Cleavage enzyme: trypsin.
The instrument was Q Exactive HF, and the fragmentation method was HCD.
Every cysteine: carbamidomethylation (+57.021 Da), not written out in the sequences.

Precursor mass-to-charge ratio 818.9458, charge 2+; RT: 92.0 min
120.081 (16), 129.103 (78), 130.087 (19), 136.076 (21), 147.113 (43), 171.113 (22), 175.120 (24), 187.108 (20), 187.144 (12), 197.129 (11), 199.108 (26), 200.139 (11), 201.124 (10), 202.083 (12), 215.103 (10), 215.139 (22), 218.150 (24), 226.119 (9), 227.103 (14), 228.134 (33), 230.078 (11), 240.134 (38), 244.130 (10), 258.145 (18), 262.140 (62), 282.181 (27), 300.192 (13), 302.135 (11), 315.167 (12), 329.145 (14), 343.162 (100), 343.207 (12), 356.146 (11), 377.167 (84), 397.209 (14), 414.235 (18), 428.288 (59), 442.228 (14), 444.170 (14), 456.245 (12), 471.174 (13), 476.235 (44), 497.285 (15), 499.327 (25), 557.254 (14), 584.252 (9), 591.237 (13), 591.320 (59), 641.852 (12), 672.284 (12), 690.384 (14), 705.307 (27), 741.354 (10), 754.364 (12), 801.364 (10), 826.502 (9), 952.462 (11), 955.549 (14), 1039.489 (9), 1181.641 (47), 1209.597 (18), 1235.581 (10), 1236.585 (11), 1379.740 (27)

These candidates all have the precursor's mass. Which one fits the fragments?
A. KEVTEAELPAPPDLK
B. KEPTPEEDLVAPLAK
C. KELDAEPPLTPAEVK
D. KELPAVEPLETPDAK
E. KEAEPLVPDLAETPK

Result: B, KEPTPEEDLVAPLAK. Matched b and y ions: 4 for A, 15 for B, 4 for C, 5 for D and 4 for E.

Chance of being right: 99%
Matched peaks: 129.103 is y(1)-H2O, 130.087 is y(1)-NH3, 147.113 is y(1), 200.139 is y(2)-H2O, 201.124 is y(2)-NH3, 218.150 is y(2), 240.134 is b(2)-H2O, 258.145 is b(2), 282.181 is internal-APL, 356.146 is internal-PEE, 428.288 is y(4), 456.245 is b(4), 471.174 is internal-PEED, 499.327 is y(5), 584.252 is internal-PEEDL, 591.320 is y(11)++, 641.852 is y(12)++, 690.384 is y(13)++, 826.502 is y(8), 955.549 is y(9), 1039.489 is b(9), 1181.641 is y(11), 1209.597 is b(11), 1379.740 is y(13)